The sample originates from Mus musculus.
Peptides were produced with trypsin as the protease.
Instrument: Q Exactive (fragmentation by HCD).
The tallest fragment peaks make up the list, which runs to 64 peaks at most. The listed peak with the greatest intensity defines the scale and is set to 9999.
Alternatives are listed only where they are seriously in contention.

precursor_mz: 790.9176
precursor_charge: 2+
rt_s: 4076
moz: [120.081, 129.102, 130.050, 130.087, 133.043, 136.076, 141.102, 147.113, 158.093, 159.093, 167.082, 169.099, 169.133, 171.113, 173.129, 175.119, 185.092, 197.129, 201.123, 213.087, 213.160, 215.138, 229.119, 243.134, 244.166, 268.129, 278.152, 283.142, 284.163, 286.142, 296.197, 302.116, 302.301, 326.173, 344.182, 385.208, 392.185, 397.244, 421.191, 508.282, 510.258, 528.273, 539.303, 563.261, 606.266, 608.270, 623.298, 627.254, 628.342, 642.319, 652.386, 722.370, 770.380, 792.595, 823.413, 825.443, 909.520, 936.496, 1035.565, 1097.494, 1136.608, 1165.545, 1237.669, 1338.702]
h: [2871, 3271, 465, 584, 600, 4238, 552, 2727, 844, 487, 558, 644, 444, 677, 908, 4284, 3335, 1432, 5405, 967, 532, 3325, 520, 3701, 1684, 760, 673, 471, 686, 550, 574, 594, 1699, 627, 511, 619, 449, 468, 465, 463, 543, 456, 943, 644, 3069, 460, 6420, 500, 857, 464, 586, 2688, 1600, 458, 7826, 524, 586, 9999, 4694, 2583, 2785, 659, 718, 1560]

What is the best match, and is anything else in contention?
- LETTTVITVPMGYR | secure, 99%

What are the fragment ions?
175.119 = y1, 623.298 = y5, 722.370 = y6, 823.413 = y7, 936.496 = y8, 1035.565 = y9, 1136.608 = y10, 1237.669 = y11, 1338.702 = y12, 243.134 = b2, 344.182 = b3, 158.093 = y1-NH3, 606.266 = y5-NH3, 326.173 = b3-H2O, 528.273 = b5-H2O, 215.138 = a2, 169.133 = internal VP-CO, 173.129 = internal TV-CO, 197.129 = internal VP, 201.123 = internal TV, 213.160 = internal VI, 136.076 = imm. Y

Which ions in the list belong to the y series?
y1, y5, y6, y7, y8, y9, y10, y11 and y12.

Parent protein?
Complement C1r-A subcomponent (C1ra, Q8CG16), residues 41 to 54; number of other genes with the same peptide: 1.

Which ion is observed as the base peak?
m/z 936.496: y8, the last 8 residues (ITVPMGYR), charge 1+.

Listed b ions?
b2 and b3.